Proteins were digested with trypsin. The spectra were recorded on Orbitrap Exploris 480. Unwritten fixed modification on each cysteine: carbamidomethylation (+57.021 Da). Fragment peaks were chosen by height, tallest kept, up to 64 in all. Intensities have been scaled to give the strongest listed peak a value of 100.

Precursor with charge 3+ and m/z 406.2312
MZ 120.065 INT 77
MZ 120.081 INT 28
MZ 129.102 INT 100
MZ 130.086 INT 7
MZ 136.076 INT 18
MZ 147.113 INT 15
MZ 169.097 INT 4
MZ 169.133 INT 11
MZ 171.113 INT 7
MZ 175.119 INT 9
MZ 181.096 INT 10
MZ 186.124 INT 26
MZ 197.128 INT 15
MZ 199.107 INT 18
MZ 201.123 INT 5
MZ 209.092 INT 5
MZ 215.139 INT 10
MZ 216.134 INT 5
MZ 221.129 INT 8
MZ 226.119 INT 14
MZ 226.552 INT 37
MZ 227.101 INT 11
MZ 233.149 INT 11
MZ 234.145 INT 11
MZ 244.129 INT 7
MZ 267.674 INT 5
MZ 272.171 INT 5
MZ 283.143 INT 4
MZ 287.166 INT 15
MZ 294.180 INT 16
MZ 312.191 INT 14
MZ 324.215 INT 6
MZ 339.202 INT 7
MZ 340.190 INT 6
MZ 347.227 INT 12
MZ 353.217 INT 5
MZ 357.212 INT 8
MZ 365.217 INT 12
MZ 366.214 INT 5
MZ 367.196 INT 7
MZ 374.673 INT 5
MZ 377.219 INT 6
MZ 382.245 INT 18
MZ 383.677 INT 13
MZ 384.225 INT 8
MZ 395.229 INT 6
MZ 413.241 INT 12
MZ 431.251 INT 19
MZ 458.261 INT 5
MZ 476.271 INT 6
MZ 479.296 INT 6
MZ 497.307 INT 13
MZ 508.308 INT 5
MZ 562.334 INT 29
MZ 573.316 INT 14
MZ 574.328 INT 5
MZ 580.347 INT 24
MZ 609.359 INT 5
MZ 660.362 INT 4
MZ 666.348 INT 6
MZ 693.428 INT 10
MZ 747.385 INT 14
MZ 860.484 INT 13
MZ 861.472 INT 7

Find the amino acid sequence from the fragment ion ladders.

Converting the precursor at m/z 406.2312 (3+) to neutral mass gives 1215.672 Da.

y series (read from the C-terminus; start 19.018, water plus a proton):
y1 147.113: +128.095 = K
y2 234.145: +87.032 = S
y3 347.227: +113.082 = L/I
y4 476.271: +129.044 = E
y5 573.316: +97.045 = P
y6 660.362: +87.046 = S
y7 747.385: +87.023 = S
y8 860.484: +113.099 = L/I
Going from the last y ion to the whole peptide (MH+): 356.20 = an open gap

Reading, N- to C-terminus: <gap 356.20>LSSPELSK (unresolved stretches are given as masses). I and L are not distinguished.

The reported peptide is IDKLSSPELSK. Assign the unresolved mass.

IDK accounts for the 356.20 gap (calc. 356.206).
Peptide mass: 1215.671 Da (calculated).

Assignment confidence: 99%
Ion assignments: 147.113: y1+, 234.145: y2+, 347.227: y3+, 476.271: y4+, 573.316: y5+, 287.166: y5++, 660.362: y6+, 747.385: y7+, 860.484: y8+, 357.212: b3+, 129.102: y1-H2O+, 130.086: y1-NH3+, 216.134: y2-H2O+, 458.261: y4-H2O+, 339.202: b3-H2O+, 340.190: b3-NH3+, 201.123: a2+